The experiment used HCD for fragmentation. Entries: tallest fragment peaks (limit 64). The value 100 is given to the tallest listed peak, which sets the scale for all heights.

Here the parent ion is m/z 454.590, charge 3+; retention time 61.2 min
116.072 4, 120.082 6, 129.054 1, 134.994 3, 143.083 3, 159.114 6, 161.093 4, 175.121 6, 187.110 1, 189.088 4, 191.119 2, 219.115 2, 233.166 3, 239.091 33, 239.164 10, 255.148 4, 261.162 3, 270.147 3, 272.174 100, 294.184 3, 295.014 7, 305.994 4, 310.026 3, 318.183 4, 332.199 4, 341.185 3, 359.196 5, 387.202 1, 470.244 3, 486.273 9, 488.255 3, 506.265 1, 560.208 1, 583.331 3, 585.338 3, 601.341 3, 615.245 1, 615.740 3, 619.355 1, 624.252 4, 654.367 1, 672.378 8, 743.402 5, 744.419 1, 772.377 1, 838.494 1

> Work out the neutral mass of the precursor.
1360.748 Da, where the mass equals 3 times (m/z − 1.00728).

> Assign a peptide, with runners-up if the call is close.
STVAFLASVVDPR (very strong, 99%)

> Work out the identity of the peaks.
175.12: y1; 272.17: y2; 387.20: y3; 486.27: y4; 585.34: y5; 672.38: y6; 743.40: y7; 189.09: b2; 359.20: b4; 506.27: b5; 619.36: b6; 255.15: y2-NH3; 654.37: y6-H2O; 838.49: y8-H2O; 270.15: b3-H2O; 341.19: b4-H2O; 488.26: b5-H2O; 601.34: b6-H2O; 161.09: a2; 159.11: internal SV-CO; 187.11: internal SV; 191.12: internal AF-CO; 219.12: internal AF; 233.17: internal FL-CO; 261.16: internal FL; 318.18: internal VAF; 332.20: internal AFL; 120.08: F immonium

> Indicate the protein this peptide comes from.
SWI/SNF complex subunit SMARCC1 (SMARCC1, Q92922), residues 697 to 709; it is shared, with other genes numbering 1.